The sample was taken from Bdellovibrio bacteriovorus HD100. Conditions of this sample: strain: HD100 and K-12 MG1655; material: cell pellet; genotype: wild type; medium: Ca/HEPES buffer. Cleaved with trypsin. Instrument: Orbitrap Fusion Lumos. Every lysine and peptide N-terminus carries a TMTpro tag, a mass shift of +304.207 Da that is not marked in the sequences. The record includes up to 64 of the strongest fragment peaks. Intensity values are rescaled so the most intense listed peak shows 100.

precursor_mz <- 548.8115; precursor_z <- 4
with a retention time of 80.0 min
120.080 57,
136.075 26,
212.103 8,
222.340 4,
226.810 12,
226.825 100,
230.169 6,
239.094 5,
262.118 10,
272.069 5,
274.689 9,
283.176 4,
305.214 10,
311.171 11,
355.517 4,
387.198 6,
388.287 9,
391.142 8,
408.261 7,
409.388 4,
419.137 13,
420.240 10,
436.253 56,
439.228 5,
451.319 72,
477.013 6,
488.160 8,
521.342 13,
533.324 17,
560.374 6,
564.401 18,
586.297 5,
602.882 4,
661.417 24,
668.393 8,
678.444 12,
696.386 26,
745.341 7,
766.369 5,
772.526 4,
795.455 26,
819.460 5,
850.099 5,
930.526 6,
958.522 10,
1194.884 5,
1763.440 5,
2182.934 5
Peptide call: DIYVYPNVQFTPK, 0.99
Elemental formula: C92[13C]14H160N18[15N]4O27
Theoretical neutral mass: 2191.2174 Da
Cleavages seen: 7 of 12
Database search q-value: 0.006
Observed mass: 2191.217 Da
Order not fixed by the main ion series: P6-T11
Assignments: y1+ = 451.319, immonium F = 120.080, immonium Y = 136.075, b4+ = 795.455, b3+ = 696.386, b2+ = 533.324, internal-PNV = 311.171, b1+ = 420.240, whole tag = 305.214, b5+ = 958.522, y2++ = 274.689, a3+ = 668.393, a5+ = 930.526, internal-PNVQ = 439.228, internal-PNVQF = 586.297